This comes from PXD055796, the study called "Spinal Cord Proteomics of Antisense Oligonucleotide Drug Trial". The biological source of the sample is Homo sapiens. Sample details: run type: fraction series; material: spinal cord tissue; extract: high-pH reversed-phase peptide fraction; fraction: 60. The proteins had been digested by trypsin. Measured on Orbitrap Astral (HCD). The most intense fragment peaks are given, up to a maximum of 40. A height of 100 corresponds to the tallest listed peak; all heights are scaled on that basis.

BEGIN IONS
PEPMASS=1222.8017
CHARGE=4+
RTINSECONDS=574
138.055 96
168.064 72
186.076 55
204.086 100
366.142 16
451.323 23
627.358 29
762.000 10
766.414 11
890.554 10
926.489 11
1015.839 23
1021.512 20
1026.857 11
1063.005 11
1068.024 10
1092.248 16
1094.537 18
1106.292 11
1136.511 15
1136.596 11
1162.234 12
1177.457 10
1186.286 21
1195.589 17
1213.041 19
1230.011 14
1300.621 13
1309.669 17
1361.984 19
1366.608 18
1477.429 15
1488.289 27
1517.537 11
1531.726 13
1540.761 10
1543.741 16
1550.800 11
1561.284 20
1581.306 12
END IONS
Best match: unidentified